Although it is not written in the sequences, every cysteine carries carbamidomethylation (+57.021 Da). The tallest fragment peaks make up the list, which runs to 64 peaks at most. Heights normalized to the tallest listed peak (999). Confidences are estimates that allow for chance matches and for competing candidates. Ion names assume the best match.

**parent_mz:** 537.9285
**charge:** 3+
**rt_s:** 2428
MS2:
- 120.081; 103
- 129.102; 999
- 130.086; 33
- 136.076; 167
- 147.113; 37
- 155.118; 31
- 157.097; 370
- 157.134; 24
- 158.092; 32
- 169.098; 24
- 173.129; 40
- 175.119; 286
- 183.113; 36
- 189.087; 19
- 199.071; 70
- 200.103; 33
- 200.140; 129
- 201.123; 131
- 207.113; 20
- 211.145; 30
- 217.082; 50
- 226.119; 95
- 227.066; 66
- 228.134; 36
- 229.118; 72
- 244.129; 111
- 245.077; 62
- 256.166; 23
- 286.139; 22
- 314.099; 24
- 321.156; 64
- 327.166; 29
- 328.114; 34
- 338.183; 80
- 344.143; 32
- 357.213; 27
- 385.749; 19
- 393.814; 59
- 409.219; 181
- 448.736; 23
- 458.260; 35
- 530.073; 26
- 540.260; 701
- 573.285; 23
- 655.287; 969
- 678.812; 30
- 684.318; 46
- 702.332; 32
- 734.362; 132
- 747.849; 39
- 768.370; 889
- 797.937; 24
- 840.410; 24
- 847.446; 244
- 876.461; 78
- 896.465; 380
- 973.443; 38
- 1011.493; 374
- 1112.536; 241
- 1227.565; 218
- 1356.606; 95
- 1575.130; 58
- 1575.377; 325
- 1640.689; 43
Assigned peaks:
175.119 → y1
338.183 → y2
409.219 → y3
540.260 → y4
655.287 → y5
768.370 → y6
896.465 → y7
448.736 → y7++
1011.493 → y8
1112.536 → y9
1227.565 → y10
1356.606 → y11
678.812 → y11++
157.097 → b2
256.166 → b3
158.092 → y1-NH3
321.156 → y2-NH3
747.849 → y13-H2O++
129.102 → a2
189.087 → internal DT-CO
199.071 → internal DT-H2O
201.123 → internal VE-CO
217.082 → internal DT
227.066 → internal ED-H2O
229.118 → internal VE
244.129 → internal DK
245.077 → internal ED
286.139 → internal GVE
344.143 → internal VED
357.213 → internal DKI
458.260 → internal TDKI
136.076 → immonium Y
Best match: VGVEDTDKIDMAYR, probability 99%
PTMs: none
Chemical formula: C68H110N18O25S
Bonds covered: 12 of 13
Protein match: Alanine--tRNA ligase (G4VNT2)
Residues: 283-296
Measured neutral mass: 1610.764 Da

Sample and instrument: organism=Schistosoma mansoni. Experimental condition: material: esophageal fragment; time: adult, 45 days after mouse infection. Proteins were subjected to digestion with trypsin.